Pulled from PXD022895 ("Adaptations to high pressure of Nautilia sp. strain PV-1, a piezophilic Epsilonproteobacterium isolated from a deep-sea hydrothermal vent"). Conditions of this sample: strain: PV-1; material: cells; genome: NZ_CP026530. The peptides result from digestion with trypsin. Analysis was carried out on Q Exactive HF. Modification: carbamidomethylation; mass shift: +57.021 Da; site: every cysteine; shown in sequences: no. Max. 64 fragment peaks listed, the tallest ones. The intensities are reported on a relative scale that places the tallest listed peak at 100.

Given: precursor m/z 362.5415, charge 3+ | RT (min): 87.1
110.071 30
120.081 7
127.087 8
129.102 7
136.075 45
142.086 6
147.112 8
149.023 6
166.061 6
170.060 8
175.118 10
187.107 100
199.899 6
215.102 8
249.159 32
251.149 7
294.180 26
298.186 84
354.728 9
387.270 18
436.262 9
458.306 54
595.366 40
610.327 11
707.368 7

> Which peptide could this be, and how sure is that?
DVYLHALVR
Match confidence: almost certain, 99%
Lower-ranked matches: -

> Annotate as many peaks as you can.
y1 175.118, y3 387.270, y4 458.306, y5 595.366, y5++ 298.186, y6++ 354.728, y7++ 436.262, b2 215.102, a2 187.107, internal-LH 251.149, H immonium 110.071, Y immonium 136.075

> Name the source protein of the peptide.
Valine--tRNA ligase (valS, B9L9C7, Nautilia profundicola), residues 512 to 520.

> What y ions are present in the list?
y1, y3, y4, y5, y6 and y7.

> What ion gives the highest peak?
The annotation at m/z 187.107 is a2, which stands for the first 2 residues (DV), charge 1+, minus CO.

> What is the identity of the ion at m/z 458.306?
The annotation at m/z 458.306 is y4, which stands for the last 4 residues (ALVR), charge 1+.